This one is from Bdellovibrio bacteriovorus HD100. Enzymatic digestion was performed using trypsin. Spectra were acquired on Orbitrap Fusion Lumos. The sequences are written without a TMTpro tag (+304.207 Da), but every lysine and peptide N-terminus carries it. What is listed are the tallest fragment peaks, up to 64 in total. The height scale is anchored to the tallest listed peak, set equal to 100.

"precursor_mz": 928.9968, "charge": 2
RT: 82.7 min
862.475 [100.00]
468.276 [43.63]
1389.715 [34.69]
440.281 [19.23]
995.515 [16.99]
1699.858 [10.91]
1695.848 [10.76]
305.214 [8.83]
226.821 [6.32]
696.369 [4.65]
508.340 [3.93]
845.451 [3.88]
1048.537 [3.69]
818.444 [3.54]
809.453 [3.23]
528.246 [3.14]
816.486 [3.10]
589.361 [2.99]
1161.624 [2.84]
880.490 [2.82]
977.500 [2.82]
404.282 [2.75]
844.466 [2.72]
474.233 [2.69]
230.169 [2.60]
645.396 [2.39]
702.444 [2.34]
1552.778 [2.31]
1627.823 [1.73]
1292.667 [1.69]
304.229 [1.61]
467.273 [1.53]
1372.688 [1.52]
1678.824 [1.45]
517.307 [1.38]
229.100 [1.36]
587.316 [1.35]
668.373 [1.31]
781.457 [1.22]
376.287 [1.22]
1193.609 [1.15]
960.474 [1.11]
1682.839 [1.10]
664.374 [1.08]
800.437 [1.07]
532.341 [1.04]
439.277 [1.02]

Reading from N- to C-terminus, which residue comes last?
Arginine, symbol R.

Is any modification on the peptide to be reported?
Nope.

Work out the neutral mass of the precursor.
1855.979 Da, found by subtracting 1.00728 from the m/z and multiplying the difference by 2.

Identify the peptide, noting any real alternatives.
YPMLADPTFQLTR (very strong)

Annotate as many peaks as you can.
517.307 = y4, 664.374 = y5, 862.475 = y7, 977.500 = y8, 1048.537 = y9, 1161.624 = y10, 1292.667 = y11, 1389.715 = y12, 468.276 = b1, 696.369 = b3, 809.453 = b4, 880.490 = b5, 995.515 = b6, 1193.609 = b8, 844.466 = y7-H2O, 845.451 = y7-NH3, 960.474 = y8-NH3, 1372.688 = y12-NH3, 440.281 = a1, 668.373 = a3, 781.457 = a4, 229.100 = PM internal, 474.233 = PTFQ internal, 528.246 = PMLAD internal, 587.316 = PTFQL internal, 305.214 = whole tag